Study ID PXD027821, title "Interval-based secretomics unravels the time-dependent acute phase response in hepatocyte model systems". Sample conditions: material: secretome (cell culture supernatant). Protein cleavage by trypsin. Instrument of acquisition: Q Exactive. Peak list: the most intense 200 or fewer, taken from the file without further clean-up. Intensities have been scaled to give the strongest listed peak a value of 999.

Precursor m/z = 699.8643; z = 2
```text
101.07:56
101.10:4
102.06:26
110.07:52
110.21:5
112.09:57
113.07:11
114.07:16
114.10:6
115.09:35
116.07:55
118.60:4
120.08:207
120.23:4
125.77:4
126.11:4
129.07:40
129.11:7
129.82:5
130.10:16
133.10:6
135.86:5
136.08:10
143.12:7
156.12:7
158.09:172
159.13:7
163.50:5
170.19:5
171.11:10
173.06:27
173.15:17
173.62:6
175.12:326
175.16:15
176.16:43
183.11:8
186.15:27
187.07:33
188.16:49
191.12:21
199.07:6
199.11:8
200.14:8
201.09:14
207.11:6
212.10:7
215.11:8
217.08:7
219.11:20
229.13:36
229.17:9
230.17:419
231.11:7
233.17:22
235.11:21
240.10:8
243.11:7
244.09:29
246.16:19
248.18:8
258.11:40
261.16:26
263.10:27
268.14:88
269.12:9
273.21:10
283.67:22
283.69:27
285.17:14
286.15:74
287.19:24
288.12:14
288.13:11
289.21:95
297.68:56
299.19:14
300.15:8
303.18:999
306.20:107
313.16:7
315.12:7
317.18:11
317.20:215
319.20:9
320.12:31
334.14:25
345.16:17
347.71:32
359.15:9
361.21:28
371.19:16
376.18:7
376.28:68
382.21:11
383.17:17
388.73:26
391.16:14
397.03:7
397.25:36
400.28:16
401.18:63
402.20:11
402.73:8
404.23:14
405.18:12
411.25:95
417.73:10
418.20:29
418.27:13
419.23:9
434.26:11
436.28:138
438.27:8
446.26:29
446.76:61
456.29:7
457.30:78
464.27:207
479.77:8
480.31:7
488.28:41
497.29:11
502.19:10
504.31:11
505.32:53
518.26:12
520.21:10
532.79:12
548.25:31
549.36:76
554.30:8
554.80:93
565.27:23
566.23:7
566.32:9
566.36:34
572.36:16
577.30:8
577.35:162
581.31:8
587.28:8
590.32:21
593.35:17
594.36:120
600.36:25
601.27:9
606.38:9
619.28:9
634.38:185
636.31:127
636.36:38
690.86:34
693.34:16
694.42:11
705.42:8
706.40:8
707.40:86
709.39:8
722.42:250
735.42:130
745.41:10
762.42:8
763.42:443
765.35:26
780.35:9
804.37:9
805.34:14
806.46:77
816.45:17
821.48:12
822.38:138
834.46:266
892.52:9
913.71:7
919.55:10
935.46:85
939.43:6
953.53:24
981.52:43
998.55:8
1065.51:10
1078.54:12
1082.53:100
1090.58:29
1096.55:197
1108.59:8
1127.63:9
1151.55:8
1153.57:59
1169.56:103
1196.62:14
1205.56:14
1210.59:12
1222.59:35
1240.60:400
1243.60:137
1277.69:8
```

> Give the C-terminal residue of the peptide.
Arginine [R].

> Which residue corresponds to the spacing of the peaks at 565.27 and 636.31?
With a residue mass of 71.04, alanine (A) matches the gap of 71.04.

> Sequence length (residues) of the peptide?
Length: 11 residues.

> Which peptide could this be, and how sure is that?
[TMT6plex]-SFLGEAFDGAR (near certain, 99%)

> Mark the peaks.
y3 = 303.18; b5 = 763.42; cleaved tag = 230.17; y1 = 175.12; b6 = 834.46; b1 = 317.20; imm(F) = 120.08; b2 = 464.27; b8 = 1096.55; b4 = 634.38; y1-NH3 = 158.09; b3 = 577.35; a2 = 436.28; y8 = 822.38; a5 = 735.42; y6 = 636.31; y10 = 1082.53; a1 = 289.21; y9 = 935.46; a6 = 806.46; a3 = 549.36; y3-NH3 = 286.15; y4-NH3 = 401.18; b9 = 1153.57; imm(R-NH3) = 112.09; GA-CO internal = 101.07; b7 = 981.52; GEA internal = 258.11; GA internal = 129.07; y2-NH3 = 229.13; precursor-H2O²⁺ = 690.86; GE internal = 187.07; y5-NH3 = 548.25; FDG internal = 320.12; b2-H2O = 446.26; DGA internal = 244.09; y4 = 418.20; DG internal = 173.06; FD internal = 263.10; y7 = 765.35; FL internal = 261.16; imm(E) = 102.06; AFD internal = 334.14; a7 = 953.53; y5 = 565.27; FL-CO internal = 233.17; FD-CO internal = 235.11; AF-CO internal = 191.12; AF internal = 219.11; y2 = 246.16; b6-H2O = 816.45; LGEA internal = 371.19; EA internal = 201.09; AFDG internal = 391.16; y8-NH3 = 805.34; y3-H2O = 285.17; GEAF internal = 405.18; b8-H2O = 1078.54; y10-NH3 = 1065.51; b5-H2O = 745.41; LG internal = 171.11; y8-H2O = 804.37; y6-NH3 = 619.28; a4 = 606.38; LGE internal = 300.15; GEA-H2O internal = 240.10; LG-CO internal = 143.12; imm(R) = 129.11

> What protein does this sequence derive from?
Serum amyloid A-1 protein (SAA1, P0DJI8), residues 23 to 33 (other genes whose proteins hold it: 1).

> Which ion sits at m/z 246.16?
Ion: y2. m/z: 246.16. Corresponds to the last 2 residues (AR), charge 1+.

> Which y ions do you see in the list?
y1, y2, y3, y4, y5, y6, y7, y8, y9 and y10.